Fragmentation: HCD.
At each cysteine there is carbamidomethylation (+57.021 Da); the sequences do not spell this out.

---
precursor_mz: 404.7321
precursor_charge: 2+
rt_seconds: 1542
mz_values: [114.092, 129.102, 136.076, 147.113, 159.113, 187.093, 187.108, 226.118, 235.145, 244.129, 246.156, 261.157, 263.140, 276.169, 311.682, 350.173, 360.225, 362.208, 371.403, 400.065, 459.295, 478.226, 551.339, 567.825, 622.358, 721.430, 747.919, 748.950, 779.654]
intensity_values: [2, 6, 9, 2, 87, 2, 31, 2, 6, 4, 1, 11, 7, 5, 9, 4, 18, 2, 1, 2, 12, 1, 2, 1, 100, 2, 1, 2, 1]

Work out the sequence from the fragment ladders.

For the precursor at m/z 404.7321 in charge state 2+, the neutral mass is 807.450 Da.

y ladder from the C-terminus, baseline water + proton = 19.018:
y1 147.113: +128.095 = K
y2 261.157: +114.044 = N
y3 360.225: +99.068 = V
y4 459.295: +99.070 = V
y5 622.358: +163.063 = Y
y6 721.430: +99.072 = V
From the last y ion to the whole peptide (MH+): 87.03 = S

b series read N-terminus first; origin at a proton (1.007):
b2 187.108: +186.101 = possibly S + V
b3 350.173: +163.065 = Y

For the matched peptide, SVYVVNK, the calculated mass is 807.449 Da.

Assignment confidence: 0.99
Fragment annotation: y1-H2O 129.102; immonium Y 136.076; y1 147.113; a2 159.113; b2 187.108; int. VY-CO 235.145; y2-NH3 244.129; y2 261.157; int. VY 263.140; y5^2 311.682; b3 350.173; y3 360.225; int. VYV 362.208; y4 459.295; y5 622.358; y6 721.430